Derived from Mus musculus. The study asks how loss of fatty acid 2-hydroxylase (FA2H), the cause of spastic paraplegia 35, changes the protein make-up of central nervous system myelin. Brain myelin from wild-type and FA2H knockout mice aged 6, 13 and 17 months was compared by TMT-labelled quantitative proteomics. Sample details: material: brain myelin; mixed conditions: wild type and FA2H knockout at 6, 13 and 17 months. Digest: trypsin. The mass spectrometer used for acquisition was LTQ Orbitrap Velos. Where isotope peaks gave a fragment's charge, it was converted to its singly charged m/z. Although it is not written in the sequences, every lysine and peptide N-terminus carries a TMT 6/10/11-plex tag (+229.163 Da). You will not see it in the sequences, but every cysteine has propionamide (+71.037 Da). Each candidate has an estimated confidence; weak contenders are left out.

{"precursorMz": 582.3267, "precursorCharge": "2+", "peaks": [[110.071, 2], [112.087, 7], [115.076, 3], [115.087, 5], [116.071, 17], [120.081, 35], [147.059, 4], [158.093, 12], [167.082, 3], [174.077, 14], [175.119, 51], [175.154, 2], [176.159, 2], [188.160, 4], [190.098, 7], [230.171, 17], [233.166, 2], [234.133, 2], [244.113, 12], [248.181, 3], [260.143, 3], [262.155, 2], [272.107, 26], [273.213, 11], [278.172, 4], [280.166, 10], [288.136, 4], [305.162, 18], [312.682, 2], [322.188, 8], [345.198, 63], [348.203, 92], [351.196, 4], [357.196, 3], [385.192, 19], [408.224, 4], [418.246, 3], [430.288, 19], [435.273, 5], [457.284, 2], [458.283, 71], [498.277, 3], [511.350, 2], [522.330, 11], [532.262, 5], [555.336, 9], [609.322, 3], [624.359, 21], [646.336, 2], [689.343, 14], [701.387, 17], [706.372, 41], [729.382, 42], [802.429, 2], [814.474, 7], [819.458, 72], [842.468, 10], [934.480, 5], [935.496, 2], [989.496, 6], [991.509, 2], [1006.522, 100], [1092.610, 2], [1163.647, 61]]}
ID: DIPCIFR
Probability: 99%
Modifications: only the fixed ones
Elemental formula: C50[13C]4H87N12[15N]O13S
Mass error: +1.5 ppm
Explained intensity: 65%
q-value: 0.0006
Neutral mass: 1162.639 Da
Residues the ladder does not order: none
Peak assignments: 175.119 (y1); 322.188 (y2); 435.273 (y3); 609.322 (y4); 305.162 (y4 2+); 706.372 (y5); 819.458 (y6); 345.198 (b1); 458.283 (b2); 555.336 (b3); 729.382 (b4); 842.468 (b5); 158.093 (y1-NH3); 418.246 (y3-NH3); 689.343 (y5-NH3); 802.429 (y6-NH3); 430.288 (a2); 701.387 (a4); 814.474 (a5); 1163.647 (prec); 244.113 (int. PC-CO); 260.143 (int. CI-CO); 272.107 (int. PC); 288.136 (int. CI); 385.192 (int. IPC); 498.277 (int. IPCI); 532.262 (int. PCIF); 112.087 (imm. R-NH3); 120.081 (imm. F); 230.171 (intact tag)